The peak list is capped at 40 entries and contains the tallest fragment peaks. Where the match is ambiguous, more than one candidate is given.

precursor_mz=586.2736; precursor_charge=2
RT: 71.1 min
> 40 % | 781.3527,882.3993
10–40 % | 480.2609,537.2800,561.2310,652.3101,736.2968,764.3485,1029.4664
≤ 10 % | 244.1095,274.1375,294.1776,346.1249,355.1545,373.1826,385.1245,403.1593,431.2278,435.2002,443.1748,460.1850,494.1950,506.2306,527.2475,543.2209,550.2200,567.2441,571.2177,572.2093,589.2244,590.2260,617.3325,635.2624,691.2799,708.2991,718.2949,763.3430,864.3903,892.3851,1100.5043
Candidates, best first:
  AAFTEDGWFK (very high, 99%)
Formula: C56H74N12O16
Precursor error: -1.6 ppm
Explained intensity: 69%
Neutral mass: 1170.533 Da
Order taken from the database: F9-K10
Matched peaks: [(244.11, "int. GW"), (294.18, "y2"), (346.12, "int. TED"), (373.18, "b4-H2O"), (480.26, "y3"), (506.23, "y8-H2O^2+"), (537.28, "y4"), (635.26, "b6"), (652.31, "y5"), (763.34, "y6-H2O"), (781.35, "y6"), (864.39, "y7-H2O"), (882.40, "y7"), (1029.47, "y8"), (1100.50, "y9")]

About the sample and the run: The sample is from Schizosaccharomyces pombe 927. Recorded for this sample: material: mitochondria; extract: anti-cMyc immunoprecipitate. Digested with trypsin. Spectrometer: timsTOF Pro.